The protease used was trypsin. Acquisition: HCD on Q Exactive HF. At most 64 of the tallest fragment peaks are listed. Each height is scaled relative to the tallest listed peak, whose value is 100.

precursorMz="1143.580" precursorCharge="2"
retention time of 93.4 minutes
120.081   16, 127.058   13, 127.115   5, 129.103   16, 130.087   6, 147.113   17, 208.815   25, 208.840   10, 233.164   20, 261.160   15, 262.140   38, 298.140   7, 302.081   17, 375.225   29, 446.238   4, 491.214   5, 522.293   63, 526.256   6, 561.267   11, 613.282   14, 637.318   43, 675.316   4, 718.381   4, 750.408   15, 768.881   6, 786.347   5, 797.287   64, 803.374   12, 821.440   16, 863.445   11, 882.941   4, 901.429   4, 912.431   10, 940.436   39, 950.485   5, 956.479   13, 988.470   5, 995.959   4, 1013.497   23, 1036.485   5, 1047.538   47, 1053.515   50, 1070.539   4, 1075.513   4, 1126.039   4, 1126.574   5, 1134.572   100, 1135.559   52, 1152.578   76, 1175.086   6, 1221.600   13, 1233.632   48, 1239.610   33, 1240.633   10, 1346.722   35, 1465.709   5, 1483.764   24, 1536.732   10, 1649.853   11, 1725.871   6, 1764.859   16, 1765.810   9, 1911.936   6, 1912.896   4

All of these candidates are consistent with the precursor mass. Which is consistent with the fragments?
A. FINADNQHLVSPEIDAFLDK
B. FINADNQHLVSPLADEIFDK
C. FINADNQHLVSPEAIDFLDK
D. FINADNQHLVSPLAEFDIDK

Chosen: C (FINADNQHLVSPEAIDFLDK). b and y ions with a match: 29 for A, 26 for B, 34 for C and 26 for D.

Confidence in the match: 90%
Identified fragments: [(120.081, "Imm-F"), (129.103, "y1-H2O"), (130.087, "y1-NH3"), (147.113, "y1"), (233.164, "a2"), (261.160, "b2"), (262.140, "y2"), (298.140, "PEA internal"), (375.225, "y3"), (446.238, "b4"), (491.214, "DFLD internal"), (522.293, "y4"), (526.256, "PEAID internal"), (561.267, "b5"), (637.318, "y5"), (675.316, "b6"), (750.408, "y6"), (768.881, "b14++"), (786.347, "b7-NH3"), (803.374, "b7"), (821.440, "y7"), (863.445, "y15++"), (882.941, "b16++"), (912.431, "y16-NH3++"), (940.436, "b8"), (950.485, "y8"), (956.479, "b17++"), (1013.497, "y18++"), (1036.485, "b9-NH3"), (1047.538, "y9"), (1053.515, "b9"), (1070.539, "b19++"), (1134.572, "y10"), (1135.559, "b10-NH3"), (1152.578, "b10"), (1221.600, "b11-H2O"), (1233.632, "y11"), (1239.610, "b11"), (1346.722, "y12"), (1465.709, "b13"), (1483.764, "y13"), (1536.732, "b14"), (1649.853, "b15"), (1725.871, "y15"), (1764.859, "b16"), (1911.936, "b17")]